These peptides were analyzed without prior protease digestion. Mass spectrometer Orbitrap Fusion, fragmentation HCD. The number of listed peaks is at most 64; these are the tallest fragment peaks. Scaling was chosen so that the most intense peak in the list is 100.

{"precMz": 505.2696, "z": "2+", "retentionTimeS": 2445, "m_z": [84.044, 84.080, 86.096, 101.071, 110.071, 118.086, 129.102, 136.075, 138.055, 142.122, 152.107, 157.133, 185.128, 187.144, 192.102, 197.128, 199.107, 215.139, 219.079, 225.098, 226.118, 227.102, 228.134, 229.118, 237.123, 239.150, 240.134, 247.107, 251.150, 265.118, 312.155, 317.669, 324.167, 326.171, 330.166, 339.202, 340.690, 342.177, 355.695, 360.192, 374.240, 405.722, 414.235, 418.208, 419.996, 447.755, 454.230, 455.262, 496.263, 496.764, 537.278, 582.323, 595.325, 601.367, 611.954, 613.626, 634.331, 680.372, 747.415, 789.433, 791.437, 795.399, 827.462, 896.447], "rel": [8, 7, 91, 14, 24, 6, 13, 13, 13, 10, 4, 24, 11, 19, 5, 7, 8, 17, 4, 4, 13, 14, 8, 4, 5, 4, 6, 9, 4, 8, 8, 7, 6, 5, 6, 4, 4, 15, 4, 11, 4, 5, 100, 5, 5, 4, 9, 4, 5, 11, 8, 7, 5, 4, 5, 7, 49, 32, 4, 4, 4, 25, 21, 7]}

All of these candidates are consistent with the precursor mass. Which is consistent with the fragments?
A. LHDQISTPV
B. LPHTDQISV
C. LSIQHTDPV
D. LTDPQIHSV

The answer is LTDPQIHSV, option D.

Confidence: firm, 99%
Annotation:
118.09 y1 +V
342.18 y3 +HS
455.26 y4 +I
228.13 y4^2+
680.37 y6 +PQ
340.69 y6^2+
795.40 y7 +D
896.45 y8 +T
215.14 b2 +LT
330.17 b3 +D
324.17 y3-H2O
197.13 b2-H2O
312.16 b3-H2O
187.14 a2
496.26 precursor-H2O^2+
339.20 internal PQI
454.23 internal DPQI
84.04 imm Q-NH3
86.10 imm L/I
101.07 imm Q
110.07 imm H